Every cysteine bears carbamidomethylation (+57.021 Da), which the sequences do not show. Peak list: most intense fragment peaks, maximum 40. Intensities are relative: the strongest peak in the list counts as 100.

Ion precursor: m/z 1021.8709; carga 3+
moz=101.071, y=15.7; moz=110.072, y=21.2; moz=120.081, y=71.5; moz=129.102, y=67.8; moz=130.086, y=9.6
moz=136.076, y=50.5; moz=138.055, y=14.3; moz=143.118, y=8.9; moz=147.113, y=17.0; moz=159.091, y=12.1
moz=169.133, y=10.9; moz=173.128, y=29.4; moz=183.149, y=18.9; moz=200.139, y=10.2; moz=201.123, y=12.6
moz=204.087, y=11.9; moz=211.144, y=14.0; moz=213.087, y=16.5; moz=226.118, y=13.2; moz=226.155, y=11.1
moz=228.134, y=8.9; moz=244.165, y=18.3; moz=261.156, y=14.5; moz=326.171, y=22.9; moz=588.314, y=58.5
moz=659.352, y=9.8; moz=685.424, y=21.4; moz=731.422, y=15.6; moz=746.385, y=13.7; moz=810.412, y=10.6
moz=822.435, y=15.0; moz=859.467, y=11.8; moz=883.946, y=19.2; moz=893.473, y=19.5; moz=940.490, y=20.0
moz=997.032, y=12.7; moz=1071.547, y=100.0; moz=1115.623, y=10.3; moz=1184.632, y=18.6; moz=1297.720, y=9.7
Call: KREVFAPSSIFQDNFLIPDISAPGTWK
Confidence in the match: strong
Chemical formula: C143H215N35O40 | Monoisotopic mass: 3062.5866 Da | Precursor error: +1.4 ppm | Intensity explained: 73% | Bond coverage: 11 of 26 | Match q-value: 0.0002 | Neutral mass: 3062.591 Da
What each peak is: 101.071 -> Q immonium | 120.081 -> F immonium | 129.102 -> y1-H2O | 130.086 -> y1-NH3 | 147.113 -> y1 | 159.091 -> W immonium | 173.128 -> int(SI-CO) | 183.149 -> int(IP-CO) | 201.123 -> int(SI) | 211.144 -> int(IP) | 213.087 -> int(PD) | 226.118 -> int(APG) | 326.171 -> int(IPD) | 588.314 -> y5 | 659.352 -> y6 | 731.422 -> b6 | 746.385 -> y7 | 810.412 -> b14++ | 859.467 -> y8 | 883.946 -> b15++ | 940.490 -> b16++ | 997.032 -> b17++ | 1071.547 -> y10 | 1115.623 -> b10 | 1184.632 -> y11 | 1297.720 -> y12

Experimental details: Protease: trypsin. Tandem mass spectra were obtained on Q Exactive HF-X.